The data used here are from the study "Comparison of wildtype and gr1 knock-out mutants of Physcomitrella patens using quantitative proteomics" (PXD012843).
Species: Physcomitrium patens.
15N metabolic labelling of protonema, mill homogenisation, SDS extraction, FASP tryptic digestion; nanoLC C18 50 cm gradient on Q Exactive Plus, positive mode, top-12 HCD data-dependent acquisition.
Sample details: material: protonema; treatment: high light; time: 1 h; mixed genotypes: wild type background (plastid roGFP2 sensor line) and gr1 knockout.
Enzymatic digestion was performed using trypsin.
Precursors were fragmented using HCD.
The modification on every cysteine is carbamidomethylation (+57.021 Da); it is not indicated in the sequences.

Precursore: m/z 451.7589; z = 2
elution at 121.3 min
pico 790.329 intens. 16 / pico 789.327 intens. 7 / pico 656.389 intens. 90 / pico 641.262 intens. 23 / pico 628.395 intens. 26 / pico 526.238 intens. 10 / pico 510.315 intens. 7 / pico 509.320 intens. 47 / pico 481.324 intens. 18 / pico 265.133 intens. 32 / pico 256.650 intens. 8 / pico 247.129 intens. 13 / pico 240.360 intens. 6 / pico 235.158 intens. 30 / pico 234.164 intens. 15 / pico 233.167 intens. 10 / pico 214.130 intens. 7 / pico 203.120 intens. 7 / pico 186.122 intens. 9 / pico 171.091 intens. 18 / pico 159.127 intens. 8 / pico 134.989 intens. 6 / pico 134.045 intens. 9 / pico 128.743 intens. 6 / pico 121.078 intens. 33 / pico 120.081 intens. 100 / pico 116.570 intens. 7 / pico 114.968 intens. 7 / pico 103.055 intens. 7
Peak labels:
ion	m/z
imm F	120.081
y1	134.045
b2	214.130
y2	247.129
a5	481.324
b5	509.320
a6	628.395
b6	656.389
Best hit: GRVPVFLD [good, 95%]
Formula: C42H67N11O11
Mass error: +1.2 ppm
Intensity explained: 53%
Backbone bonds with an ion: 4 of 7
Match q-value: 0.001
Neutral mass: 901.503 Da
Termini: one end was not made by the enzyme
Order not shown by the fragments: G1-R2, V3-V5